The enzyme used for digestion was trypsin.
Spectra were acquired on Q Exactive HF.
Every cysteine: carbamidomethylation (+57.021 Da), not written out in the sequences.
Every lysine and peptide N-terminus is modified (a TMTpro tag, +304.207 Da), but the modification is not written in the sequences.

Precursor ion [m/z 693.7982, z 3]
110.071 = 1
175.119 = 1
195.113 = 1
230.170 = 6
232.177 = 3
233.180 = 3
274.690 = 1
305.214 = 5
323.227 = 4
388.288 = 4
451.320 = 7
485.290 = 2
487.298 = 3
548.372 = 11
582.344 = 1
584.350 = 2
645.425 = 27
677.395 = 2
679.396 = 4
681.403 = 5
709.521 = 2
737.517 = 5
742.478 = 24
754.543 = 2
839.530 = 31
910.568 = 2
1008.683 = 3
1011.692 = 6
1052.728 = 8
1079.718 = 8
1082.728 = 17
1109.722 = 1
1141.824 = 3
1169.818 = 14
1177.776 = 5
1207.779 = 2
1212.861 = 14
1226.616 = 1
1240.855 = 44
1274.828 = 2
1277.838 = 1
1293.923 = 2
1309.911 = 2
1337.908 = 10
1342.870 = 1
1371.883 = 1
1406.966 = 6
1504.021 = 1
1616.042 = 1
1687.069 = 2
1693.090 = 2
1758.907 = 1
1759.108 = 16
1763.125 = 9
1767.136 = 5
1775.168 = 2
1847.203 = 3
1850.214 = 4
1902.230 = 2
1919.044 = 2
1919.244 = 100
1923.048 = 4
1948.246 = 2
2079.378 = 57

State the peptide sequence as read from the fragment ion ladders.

The neutral mass of the precursor (m/z 693.7982, 3+) is 2078.373 Da.

The y-ion series, read from the C-terminus, with a start of 19.018 (water plus a proton):
y1 451.320: +432.302 = K(+304.21)
y2 548.372: +97.052 = P
y3 645.425: +97.053 = P
y4 742.478: +97.053 = P
y5 839.530: +97.052 = P
y6 910.568: +71.038 = A
y7 1342.870: +432.302 = K(+304.21)
From the last y ion up to MH+: 736.51 = K(+304.21) with the terminal +304.21

b series (read from the N-terminus; start 1.007, a proton):
b1 737.517: +736.510 = K(+304.21) with the terminal +304.21
b2 1169.818: +432.301 = K(+304.21)
b3 1240.855: +71.037 = A
b4 1337.908: +97.053 = P

Matched peptide: KKAPPPPK. Calculated mass: 2078.372 Da.

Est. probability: 0.99
Fragment assignments: 274.690 is y2++ | 305.214 is tag ion | 451.320 is y1+ | 548.372 is y2+ | 645.425 is y3+ | 709.521 is a1+ | 737.517 is b1+ | 742.478 is y4+ | 839.530 is y5+ | 910.568 is y6+ | 1141.824 is a2+ | 1169.818 is b2+ | 1212.861 is a3+ | 1240.855 is b3+ | 1309.911 is a4+ | 1337.908 is b4+ | 1342.870 is y7+ | 2079.378 is precursor+